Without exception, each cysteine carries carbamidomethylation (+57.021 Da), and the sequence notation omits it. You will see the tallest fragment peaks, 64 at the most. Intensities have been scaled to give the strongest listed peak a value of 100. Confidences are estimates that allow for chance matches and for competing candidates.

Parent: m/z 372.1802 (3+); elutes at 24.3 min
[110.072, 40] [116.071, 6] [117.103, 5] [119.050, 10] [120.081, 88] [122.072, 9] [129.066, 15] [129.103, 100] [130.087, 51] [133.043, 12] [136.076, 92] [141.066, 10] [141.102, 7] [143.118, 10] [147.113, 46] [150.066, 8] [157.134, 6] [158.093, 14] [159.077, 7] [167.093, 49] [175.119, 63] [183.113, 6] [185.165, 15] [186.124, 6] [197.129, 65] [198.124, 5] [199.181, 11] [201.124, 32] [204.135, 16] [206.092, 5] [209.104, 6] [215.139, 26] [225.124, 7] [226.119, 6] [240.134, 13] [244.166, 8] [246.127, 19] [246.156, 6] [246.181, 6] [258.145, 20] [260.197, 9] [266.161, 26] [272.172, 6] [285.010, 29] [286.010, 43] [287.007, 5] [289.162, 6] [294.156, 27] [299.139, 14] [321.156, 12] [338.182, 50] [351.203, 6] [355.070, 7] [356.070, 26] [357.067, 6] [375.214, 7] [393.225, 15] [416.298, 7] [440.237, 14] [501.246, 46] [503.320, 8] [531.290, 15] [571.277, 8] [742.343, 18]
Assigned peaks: 175.119 = y1, 246.156 = y2, 440.237 = y4, 571.277 = y5, 742.343 = y7, 158.093 = y1-NH3, 110.072 = immonium H, 133.043 = immonium C(cam)
Shortlist:
1. VCLGNMGHAR, probability 90%
PTMs: only the fixed ones
Mass error: +1.4 ppm
Share of listed intensity explained: 13%
Cleavages seen: 5 of 9
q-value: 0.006

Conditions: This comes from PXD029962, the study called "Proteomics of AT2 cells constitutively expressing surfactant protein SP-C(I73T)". The sample comes from Mus musculus. Experimental condition: strain: C57BL/6J; material: isolated lung alveolar type 2 cells; genotype: wild type (WT/CreERT). Proteins were digested with trypsin. Spectra were recorded on Q Exactive HF using HCD fragmentation.